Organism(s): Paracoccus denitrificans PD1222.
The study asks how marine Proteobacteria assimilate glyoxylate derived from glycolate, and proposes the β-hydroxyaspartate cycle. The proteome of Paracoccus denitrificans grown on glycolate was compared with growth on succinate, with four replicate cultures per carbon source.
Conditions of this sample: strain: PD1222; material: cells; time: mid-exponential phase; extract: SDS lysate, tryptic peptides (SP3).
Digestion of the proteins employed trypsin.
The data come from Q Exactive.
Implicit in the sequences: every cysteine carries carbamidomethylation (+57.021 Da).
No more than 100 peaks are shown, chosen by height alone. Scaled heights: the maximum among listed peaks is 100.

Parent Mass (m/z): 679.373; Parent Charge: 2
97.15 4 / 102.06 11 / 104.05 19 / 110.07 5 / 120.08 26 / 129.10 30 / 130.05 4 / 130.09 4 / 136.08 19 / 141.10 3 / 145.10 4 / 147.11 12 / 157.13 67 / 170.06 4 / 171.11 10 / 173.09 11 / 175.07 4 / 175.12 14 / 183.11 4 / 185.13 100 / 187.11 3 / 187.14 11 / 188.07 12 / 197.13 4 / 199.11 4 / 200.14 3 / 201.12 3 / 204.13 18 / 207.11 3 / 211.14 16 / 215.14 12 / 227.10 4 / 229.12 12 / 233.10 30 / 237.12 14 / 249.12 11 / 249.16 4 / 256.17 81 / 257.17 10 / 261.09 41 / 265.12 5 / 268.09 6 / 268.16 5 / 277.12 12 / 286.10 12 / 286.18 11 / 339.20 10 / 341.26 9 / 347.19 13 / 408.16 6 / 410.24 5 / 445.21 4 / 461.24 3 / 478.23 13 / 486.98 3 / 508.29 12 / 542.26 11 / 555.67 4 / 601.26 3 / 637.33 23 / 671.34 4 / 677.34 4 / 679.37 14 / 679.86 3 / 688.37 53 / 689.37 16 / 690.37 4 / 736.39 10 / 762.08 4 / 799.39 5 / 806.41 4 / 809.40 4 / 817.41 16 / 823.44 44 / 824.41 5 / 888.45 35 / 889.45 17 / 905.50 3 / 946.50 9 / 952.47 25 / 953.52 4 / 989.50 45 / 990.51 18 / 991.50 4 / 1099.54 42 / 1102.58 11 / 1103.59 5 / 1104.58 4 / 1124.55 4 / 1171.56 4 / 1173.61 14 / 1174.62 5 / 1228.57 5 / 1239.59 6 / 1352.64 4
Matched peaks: {"102.06": "imm E", "104.05": "imm M", "129.10": "y1-H2O", "130.09": "y1-NH3", "145.10": "internal TA-CO", "147.11": "y1", "157.13": "a2", "173.09": "internal TA", "185.13": "b2", "187.14": "internal LT-CO", "197.13": "internal LT-H2O", "199.11": "internal EP-CO", "211.14": "internal PL", "215.14": "internal LT", "227.10": "internal EP", "256.17": "b3", "257.17": "b3 isotope", "268.16": "internal ALT-H2O", "286.18": "internal ALT", "347.19": "y3", "445.21": "internal LMAE", "478.23": "y4", "542.26": "internal PLMAE", "671.34": "y6-NH3", "688.37": "y6", "689.37": "y6 isotope", "817.41": "y7", "888.45": "y8", "889.45": "y8 isotope", "989.50": "y9", "990.51": "y9 isotope", "1102.58": "y10", "1103.59": "y10 isotope", "1104.58": "y10 2nd isotope", "1173.61": "y11", "1174.62": "y11 isotope"}
Best match: ALALTAEPLMAEK
Confidence in the match: 0.99
Chemical formula: C60H104N14O19S | Theoretical neutral mass: 1356.7323 Da | Intensity explained: 55% | Backbone bonds with an ion: 9 of 12 | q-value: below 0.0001 | Protein match: Enoyl-CoA hydratase / short chain enoyl-CoA hydratase (Pden_4799, A1BBG6) | Protein positions: 162-174 | Taxon: Paracoccus denitrificans | Order not fixed by the main ion series: A1-L2, P8-L9, A11-E12
Likely co-fragmented peptide: MEFESVEAYVR/2 at m/z 680.31, with y1 175.12, b2 261.09, b3 408.16, y4 508.29, y5 637.33, y6 736.39, y7 823.44, y8 952.47, y9 1099.54